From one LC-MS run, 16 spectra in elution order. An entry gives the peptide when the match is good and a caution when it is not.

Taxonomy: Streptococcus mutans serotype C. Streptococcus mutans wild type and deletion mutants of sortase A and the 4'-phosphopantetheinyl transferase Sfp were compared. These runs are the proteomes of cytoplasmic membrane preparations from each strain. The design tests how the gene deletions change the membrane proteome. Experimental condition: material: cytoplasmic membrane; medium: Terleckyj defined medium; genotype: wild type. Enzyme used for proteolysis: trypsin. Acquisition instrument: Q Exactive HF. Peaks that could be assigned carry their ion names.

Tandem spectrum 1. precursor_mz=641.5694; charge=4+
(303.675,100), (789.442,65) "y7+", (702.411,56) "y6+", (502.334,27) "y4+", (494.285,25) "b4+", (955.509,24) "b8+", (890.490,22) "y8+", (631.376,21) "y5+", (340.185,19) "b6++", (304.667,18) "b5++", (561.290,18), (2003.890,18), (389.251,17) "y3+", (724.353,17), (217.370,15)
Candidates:
- RSLHNAYLKN(+0.98)GEC(+57.02)ETSAELLTR [85%]
- anything else [15%]
PTMs: deamidation on N10 and carbamidomethylation on C13; Precursor error: -0.5 ppm; Protein's organism: Streptococcus mutans; Order taken from the database: R1-H4, Y7-L8, K9-E14, L20-R22

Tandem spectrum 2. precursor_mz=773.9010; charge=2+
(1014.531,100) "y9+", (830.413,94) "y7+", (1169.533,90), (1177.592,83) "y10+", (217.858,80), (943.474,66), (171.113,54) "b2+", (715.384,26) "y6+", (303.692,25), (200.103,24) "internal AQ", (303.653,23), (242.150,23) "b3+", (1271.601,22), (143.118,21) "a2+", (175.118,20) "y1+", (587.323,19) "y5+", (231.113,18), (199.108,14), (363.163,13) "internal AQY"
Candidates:
- AVAQYAIN(+0.98)QGQNLR [98%]
PTMs: deamidation on N8; Precursor error: -1.6 ppm; Protein's organism: Streptococcus mutans; Order taken from the database: A1-V2, A6-I7, G10-L13

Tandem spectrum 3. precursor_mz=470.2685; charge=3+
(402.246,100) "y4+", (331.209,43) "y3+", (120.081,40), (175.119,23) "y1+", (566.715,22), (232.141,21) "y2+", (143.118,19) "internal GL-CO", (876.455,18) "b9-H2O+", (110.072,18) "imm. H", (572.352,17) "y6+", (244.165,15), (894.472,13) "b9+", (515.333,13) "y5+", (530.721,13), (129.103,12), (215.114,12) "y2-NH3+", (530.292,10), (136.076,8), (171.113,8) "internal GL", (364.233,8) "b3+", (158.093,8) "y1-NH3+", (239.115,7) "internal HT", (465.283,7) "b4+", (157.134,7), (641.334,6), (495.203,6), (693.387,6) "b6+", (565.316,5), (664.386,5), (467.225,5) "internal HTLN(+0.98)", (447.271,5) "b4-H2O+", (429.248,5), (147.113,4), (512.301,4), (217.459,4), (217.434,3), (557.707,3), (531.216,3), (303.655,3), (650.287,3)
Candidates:
- LLHTLN(+0.98)GSGLAVGR [98%]
PTMs: deamidation on N6; Precursor error: +0.2 ppm; Protein's organism: Streptococcus mutans; Order taken from the database: L1-H3, L5-N6, G7-S8

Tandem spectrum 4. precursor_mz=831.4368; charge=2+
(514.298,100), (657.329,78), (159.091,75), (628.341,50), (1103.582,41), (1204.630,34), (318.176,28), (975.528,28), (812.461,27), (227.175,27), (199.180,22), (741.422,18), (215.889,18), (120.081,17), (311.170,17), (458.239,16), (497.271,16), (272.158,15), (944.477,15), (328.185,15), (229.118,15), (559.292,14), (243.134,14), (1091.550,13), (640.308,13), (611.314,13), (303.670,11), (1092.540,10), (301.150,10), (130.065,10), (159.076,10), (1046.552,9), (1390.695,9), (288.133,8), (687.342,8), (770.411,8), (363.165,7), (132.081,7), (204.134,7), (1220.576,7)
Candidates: unidentified

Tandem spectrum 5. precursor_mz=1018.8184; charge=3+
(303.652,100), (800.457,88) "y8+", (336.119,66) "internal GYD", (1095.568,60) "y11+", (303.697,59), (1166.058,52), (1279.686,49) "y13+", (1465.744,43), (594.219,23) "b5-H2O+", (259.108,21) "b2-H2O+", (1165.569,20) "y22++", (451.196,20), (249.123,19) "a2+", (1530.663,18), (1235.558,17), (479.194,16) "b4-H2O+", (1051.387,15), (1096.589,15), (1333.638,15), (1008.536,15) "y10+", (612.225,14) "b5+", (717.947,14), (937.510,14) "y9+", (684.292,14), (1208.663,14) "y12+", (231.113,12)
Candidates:
- EFGYDIPSETTGEYWAISAHPN(+0.98)GVSVVK [75%]
- anything else [25%]

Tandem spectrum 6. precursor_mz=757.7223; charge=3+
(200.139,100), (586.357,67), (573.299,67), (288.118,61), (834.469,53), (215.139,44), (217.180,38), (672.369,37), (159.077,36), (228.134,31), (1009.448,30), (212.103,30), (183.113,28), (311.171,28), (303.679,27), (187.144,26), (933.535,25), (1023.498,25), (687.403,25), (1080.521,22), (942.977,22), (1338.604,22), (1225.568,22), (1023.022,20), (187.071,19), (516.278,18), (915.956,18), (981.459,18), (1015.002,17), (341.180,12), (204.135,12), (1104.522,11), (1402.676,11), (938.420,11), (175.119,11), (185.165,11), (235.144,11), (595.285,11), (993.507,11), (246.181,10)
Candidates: none found

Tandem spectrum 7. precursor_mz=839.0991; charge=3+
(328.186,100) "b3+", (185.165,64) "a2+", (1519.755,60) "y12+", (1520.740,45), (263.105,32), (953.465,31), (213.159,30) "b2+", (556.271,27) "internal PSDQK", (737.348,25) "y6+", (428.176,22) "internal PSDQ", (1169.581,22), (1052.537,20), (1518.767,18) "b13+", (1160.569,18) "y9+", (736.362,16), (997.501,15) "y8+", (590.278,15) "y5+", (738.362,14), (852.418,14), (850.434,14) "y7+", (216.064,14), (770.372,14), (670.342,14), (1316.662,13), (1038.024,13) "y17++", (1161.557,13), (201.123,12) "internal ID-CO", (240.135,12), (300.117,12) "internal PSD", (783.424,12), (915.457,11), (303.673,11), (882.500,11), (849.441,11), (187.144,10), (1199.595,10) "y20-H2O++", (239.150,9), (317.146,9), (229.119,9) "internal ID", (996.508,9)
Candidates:
- VIDLPSDQKPYVYFIFAQDQ(+0.98)K [55%]
- VIDLPSDQKPYVYFIFAQ(+0.98)DQK [35%]
The peaks do not settle the modification site.

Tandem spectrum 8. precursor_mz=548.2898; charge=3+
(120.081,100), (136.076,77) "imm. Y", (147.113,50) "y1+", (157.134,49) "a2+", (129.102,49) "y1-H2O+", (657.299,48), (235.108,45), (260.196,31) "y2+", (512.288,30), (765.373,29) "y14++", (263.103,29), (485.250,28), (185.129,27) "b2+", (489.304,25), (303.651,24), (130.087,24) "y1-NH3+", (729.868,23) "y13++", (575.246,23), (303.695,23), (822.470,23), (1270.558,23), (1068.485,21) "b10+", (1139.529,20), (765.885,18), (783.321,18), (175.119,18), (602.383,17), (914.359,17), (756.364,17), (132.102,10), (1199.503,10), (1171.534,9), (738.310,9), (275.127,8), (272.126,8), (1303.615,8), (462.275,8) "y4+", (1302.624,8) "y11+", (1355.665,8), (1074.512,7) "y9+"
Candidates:
- IAGVDLQEYGLAMLK, carrying a sodium ion in place of a proton (+21.982 Da) at an undetermined site [90%]
Protein's organism: Streptococcus mutans

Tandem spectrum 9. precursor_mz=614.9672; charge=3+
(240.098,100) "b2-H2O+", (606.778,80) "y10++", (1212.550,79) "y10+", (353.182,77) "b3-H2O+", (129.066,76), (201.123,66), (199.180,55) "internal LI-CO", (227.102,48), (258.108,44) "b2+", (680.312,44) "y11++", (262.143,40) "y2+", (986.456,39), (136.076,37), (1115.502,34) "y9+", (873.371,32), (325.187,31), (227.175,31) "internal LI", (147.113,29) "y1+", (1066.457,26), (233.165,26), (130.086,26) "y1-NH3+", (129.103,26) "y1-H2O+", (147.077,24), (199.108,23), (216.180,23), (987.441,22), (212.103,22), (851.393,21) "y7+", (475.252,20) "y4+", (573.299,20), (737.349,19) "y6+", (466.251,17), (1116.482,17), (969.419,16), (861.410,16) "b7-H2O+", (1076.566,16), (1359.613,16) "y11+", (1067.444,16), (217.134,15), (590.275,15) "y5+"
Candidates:
- EQLIFPEINFDNVDK + a sodium ion in place of a proton (+21.982 Da) (site open) [90%]
Protein's organism: Streptococcus mutans

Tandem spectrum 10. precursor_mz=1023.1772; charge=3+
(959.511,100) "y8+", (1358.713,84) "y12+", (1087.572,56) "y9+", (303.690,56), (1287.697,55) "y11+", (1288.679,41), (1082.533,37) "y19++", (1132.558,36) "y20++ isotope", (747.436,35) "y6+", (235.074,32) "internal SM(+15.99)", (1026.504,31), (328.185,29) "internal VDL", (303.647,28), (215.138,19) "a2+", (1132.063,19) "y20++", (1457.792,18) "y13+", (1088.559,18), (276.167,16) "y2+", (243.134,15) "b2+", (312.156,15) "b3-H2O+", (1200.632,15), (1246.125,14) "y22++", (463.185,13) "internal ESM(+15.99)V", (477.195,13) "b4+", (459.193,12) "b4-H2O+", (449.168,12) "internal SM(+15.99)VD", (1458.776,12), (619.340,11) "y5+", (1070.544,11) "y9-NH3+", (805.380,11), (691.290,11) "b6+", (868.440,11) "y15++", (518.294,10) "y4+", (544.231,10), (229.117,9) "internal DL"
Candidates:
- IESM(+15.99)VDLVIEADDYVASIQPDKTIETR via the M+1 peak [99%]
PTMs: oxidation on M4; Protein's organism: Streptococcus mutans; Order taken from the database: I1-E2, S3-M4, I9-D12, D13-Y14, S17-I18, P20-D21, I24-E25, T26-R27

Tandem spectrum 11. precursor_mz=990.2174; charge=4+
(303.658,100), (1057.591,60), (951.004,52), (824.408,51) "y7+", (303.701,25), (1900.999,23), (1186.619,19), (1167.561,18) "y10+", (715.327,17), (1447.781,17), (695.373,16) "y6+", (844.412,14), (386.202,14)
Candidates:
- GTPYIYQGEEIGM(+15.99)TNYPFKDLNELDDIESLNYAK via the M+1 peak [50%]
- anything else [50%]

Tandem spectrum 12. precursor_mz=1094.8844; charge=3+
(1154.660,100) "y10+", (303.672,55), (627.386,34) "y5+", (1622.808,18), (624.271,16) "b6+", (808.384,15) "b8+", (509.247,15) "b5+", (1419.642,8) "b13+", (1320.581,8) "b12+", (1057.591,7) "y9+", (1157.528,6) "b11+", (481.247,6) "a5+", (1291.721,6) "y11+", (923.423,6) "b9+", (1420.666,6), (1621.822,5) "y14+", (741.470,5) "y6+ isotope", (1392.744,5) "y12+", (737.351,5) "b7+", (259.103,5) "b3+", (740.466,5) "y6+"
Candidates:
- GSNLHDLADYAYVQINDTHPSMVIPELIR via the M+1 peak [90%]
- GSNLHDLADYAYVQIN(+0.98)DTHPSMVIPELIR [10%]
A deamidated peptide is hard to tell from a heavier isotope of the unmodified one.
PTMs: none; Protein's organism: Streptococcus mutans; Order taken from the database: G1-N3, L4-H5, Y10-A11, Q14-I15, N16-D17, S21-V23, P25-R29

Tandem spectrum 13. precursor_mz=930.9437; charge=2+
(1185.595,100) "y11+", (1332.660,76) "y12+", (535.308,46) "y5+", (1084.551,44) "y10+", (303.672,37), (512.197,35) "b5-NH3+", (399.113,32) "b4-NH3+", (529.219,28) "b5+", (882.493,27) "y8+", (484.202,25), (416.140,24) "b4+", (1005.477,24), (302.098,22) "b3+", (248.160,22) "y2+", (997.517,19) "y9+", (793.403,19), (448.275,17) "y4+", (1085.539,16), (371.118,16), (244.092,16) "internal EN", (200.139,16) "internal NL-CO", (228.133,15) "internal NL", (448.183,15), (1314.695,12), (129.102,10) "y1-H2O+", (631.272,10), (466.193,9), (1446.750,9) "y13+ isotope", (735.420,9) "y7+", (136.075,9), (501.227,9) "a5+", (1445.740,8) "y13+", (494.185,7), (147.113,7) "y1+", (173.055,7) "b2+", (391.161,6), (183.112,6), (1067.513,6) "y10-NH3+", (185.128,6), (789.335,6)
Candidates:
- N(+0.98)GENLFTSDFSISSITK [95%]
PTMs: deamidation on N1; Precursor error: -3.2 ppm; Protein's organism: Streptococcus mutans; Order taken from the database: N1-G2, S11-I12, S14-I15

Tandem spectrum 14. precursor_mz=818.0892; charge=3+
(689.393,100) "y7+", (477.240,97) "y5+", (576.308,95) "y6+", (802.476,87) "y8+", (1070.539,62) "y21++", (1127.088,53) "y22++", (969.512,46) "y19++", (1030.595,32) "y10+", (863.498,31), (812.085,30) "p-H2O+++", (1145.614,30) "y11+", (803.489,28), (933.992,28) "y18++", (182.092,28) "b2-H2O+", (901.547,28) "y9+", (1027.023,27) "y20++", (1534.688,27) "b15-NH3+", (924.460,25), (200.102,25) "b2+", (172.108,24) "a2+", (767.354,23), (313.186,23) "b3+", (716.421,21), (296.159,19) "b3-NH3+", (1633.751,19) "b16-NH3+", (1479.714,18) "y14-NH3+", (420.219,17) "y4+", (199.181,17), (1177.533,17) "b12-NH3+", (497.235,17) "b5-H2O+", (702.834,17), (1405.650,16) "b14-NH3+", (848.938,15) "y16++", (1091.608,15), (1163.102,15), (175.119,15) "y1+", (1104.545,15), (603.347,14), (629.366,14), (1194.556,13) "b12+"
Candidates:
- QALSDAGLSLSEIDEVILVGGSTR + a sodium ion in place of a proton (+21.982 Da) (site open) [90%]
Protein's organism: Streptococcus mutans

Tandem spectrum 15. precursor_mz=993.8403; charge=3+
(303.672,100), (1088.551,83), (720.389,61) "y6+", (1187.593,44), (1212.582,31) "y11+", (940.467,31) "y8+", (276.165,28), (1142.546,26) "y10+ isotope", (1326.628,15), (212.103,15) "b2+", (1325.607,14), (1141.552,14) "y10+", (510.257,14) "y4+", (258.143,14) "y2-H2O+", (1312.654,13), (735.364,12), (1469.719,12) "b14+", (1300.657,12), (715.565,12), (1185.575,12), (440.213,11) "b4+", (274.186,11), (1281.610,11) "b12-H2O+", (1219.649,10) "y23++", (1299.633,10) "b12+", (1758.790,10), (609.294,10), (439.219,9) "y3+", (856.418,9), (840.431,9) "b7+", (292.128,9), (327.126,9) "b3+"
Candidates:
- NPDITWLDSGVTLGVVVASNGYPLAYEK via the M+1 peak [70%]
- NPDITWLDSGVTLGVVVASN(+0.98)GYPLAYEK [20%]
A deamidated peptide is hard to tell from a heavier isotope of the unmodified one.
Protein's organism: Streptococcus mutans

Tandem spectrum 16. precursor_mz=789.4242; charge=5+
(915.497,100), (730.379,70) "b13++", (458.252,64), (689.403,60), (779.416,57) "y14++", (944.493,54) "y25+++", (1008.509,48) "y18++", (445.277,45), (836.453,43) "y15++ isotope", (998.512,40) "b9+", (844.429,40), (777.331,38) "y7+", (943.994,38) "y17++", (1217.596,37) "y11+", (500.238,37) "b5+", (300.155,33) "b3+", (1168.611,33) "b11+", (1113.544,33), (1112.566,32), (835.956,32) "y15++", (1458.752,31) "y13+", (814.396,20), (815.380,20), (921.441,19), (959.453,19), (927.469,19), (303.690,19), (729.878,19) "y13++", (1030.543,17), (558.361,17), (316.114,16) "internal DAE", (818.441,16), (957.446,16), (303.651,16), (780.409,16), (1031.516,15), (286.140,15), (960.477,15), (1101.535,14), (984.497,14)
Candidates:
- ALDAEIKEQLGQYLQLLESEIVLQAQLKDDANSQK via the M+1 peak [90%]
PTMs: none; Order taken from the database: A1-D3, A4-E5, I6-Q9, Q12-Y13, L14-L17, S19-E20, L23-Q24, A25-K28, D29-K35